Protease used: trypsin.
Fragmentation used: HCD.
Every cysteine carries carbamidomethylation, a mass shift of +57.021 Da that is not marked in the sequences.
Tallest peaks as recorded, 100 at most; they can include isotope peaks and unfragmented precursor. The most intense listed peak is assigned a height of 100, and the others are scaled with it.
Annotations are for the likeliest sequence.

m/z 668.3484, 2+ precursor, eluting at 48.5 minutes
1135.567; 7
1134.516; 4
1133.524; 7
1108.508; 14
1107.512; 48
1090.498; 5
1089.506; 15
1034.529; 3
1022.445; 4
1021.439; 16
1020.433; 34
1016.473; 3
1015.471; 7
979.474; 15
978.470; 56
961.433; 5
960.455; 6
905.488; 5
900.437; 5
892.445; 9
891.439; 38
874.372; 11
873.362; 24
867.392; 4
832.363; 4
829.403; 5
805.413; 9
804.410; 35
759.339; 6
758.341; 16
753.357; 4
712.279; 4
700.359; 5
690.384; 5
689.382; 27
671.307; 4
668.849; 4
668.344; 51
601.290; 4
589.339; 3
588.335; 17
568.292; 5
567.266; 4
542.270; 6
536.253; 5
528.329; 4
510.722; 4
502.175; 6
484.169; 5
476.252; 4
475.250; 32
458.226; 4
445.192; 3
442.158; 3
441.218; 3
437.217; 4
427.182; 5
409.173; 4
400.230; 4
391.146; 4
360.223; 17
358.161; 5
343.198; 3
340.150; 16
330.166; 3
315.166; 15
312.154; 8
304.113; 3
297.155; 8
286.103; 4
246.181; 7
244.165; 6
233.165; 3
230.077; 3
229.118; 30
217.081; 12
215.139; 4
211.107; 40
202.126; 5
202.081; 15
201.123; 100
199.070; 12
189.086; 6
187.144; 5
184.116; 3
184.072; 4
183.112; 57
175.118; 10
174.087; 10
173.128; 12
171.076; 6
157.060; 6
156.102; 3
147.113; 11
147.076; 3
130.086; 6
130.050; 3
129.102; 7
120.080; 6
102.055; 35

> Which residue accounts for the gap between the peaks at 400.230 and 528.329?
Measured gap 128.099 versus residue mass 128.095: a match to lysine (K).

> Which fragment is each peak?
y1 +R at 175.118 | y3 +PQ at 400.230 | y4 +K at 528.329 | y7 +TFE at 905.488 | y8 +E at 1034.529 | y9 +T at 1135.567 | y9++ at 568.292 | b2 +SI at 201.123 | b2-H2O at 183.112 | a2 at 173.128 | E immonium at 102.055 | F immonium at 120.080 | b2-H2O isotope at 184.116 | b2 isotope at 202.126

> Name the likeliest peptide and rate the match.
SITETFEKPQR, probability 0.98